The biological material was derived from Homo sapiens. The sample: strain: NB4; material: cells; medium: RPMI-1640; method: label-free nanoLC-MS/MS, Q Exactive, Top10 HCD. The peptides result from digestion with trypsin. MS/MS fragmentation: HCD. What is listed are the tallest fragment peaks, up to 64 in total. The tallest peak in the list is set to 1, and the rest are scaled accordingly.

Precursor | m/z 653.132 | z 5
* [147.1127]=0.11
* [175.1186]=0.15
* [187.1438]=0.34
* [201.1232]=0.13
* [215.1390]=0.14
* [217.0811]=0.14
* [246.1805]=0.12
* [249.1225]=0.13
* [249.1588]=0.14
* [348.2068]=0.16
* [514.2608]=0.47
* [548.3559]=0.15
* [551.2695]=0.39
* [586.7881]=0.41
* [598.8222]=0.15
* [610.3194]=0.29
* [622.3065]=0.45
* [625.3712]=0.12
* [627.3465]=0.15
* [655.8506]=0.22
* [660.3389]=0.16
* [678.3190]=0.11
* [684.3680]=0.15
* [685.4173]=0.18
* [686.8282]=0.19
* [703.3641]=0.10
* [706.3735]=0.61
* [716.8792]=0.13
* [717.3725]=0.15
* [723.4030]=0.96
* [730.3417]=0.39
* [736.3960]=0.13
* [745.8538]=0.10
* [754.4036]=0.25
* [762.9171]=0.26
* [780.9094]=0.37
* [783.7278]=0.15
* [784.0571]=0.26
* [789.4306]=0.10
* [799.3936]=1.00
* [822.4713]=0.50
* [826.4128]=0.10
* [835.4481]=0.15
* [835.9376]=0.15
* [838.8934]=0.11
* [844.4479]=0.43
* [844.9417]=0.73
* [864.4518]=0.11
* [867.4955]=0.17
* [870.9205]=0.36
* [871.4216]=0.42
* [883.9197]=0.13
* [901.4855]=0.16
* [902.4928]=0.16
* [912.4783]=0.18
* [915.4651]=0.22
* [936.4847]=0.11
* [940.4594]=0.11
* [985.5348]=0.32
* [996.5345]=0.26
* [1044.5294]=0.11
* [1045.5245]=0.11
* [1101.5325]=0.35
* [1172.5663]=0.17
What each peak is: {"y1 +R": 175.1186, "y4 +FLI": 548.3559, "y5 +H": 685.4173, "y7 +DD": 915.4651, "y9 +GE": 1101.5325, "y9++": 551.2695, "y10 +A": 1172.5663, "y10++": 586.7881, "y11++ +A": 622.3065, "y12++ +E": 686.8282, "y13++ +S": 730.3417, "y21+++": 783.7278, "b4": 514.2608, "b5 +L": 627.3465, "b6 +G": 684.3680, "b7 +D": 799.3936, "b8 +L": 912.4783, "b12++": 660.3389, "b13++ +I": 716.8792, "b14++ +Q": 780.9094, "b15++ +Q": 844.9417, "b16++ +L": 901.4855, "y12-NH3++": 678.3190, "b4-NH3++": 249.1225, "b5-NH3": 610.3194, "b15-H2O++": 835.9376, "b17-NH3++": 936.4847, "internal LS": 201.1232, "internal SE": 217.0811, "y21+++ M+1": 784.0571}
Match: RVEELGDLAQAHIQQLSEAAGEDDHFLIR with an M+1 precursor, 90%
Modified residues: none; Formula: C140H222N42O48; Matched intensity: 51%; Taxon: Homo sapiens